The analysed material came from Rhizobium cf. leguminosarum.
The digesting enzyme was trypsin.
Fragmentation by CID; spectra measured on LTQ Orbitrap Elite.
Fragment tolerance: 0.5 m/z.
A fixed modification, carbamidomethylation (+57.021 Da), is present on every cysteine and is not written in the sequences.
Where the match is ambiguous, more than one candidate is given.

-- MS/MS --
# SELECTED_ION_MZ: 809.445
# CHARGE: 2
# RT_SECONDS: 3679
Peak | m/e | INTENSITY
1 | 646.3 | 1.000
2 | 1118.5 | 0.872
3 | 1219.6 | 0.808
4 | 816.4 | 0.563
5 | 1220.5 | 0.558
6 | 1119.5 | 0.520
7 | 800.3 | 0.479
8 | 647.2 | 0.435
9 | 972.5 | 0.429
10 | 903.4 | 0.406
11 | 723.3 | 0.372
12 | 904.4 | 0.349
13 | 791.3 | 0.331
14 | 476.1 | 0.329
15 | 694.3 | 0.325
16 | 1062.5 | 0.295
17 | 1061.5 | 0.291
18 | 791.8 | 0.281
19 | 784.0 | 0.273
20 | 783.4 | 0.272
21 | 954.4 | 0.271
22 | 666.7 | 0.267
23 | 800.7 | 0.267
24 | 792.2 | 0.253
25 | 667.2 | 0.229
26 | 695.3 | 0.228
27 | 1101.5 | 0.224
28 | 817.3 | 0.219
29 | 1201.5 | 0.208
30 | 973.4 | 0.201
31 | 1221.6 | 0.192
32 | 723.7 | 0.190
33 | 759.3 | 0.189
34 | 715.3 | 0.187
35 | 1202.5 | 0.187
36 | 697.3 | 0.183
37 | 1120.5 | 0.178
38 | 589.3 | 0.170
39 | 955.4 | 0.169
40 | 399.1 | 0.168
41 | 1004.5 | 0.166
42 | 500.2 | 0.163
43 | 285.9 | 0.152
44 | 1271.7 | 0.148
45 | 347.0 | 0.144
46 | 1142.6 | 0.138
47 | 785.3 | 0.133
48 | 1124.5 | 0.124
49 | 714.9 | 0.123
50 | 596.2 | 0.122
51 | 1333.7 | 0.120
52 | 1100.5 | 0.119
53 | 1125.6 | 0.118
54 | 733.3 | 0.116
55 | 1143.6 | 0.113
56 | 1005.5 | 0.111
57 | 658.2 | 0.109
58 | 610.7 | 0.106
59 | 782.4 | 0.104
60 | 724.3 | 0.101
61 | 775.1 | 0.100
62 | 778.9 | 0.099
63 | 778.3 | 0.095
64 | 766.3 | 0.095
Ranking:
1) TALITGGTSGIGLETAR, 50%
2) TALITGGTSGIGIETAR, 50%
These differ only by I and L, which have the same mass.
Precursor neutral mass: 1616.875 Da
Explained peaks for the first candidate: 347.0 (y3); 476.1 (y4); 589.3 (y5); 646.3 (y6); 759.3 (y7); 816.4 (y8); 903.4 (y9); 1004.5 (y10); 1061.5 (y11); 1118.5 (y12); 1219.6 (y13); 723.3 (y15²⁺); 399.1 (b4); 500.2 (b5); 715.3 (b8); 972.5 (b11); 1142.6 (b13); 1271.7 (b14); 1100.5 (y12-H2O); 1101.5 (y12-NH3); 1201.5 (y13-H2O); 596.2 (b7-H2O); 697.3 (b8-H2O); 954.4 (b11-H2O); 1124.5 (b13-H2O); 800.3 (p-H2O²⁺); 647.2 (y6 13C); 817.3 (y8 13C); 955.4 (b11-H2O 13C); 973.4 (b11 13C); 1005.5 (y10 13C); 1119.5 (y12 13C); 1143.6 (b13 13C); 1220.5 (y13 13C)